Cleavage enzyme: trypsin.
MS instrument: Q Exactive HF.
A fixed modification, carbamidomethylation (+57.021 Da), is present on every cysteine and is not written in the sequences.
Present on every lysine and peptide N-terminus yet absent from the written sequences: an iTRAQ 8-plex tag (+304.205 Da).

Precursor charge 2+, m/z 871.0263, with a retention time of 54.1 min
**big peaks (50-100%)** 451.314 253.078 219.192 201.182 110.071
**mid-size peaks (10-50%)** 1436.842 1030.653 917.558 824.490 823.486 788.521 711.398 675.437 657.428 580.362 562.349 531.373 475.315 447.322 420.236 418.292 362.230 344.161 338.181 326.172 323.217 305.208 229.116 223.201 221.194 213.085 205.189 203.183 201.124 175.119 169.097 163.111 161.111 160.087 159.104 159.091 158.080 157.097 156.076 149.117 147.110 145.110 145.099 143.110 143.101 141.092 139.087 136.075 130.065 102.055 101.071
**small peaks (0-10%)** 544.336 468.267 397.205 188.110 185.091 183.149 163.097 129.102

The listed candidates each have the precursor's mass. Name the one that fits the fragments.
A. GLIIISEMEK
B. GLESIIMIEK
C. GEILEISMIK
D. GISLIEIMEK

The answer is D, GISLIEIMEK. Matched b and y ions: 6 for A, 6 for B, 2 for C and 11 for D.

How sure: 99%
Annotated peaks: [(451.314, "y_1+ +K"), (580.362, "y_2+ +E"), (711.398, "y_3+ +M"), (824.490, "y_4+ +I"), (362.230, "b_1+ +G"), (475.315, "b_2+ +I"), (562.349, "b_3+ +S"), (675.437, "b_4+ +L"), (788.521, "b_5+ +I"), (917.558, "b_6+ +E"), (1030.653, "b_7+ +I"), (468.267, "y_5-H2O++"), (544.336, "b_3-H2O+"), (657.428, "b_4-H2O+"), (447.322, "a_2+"), (102.055, "imm. E")]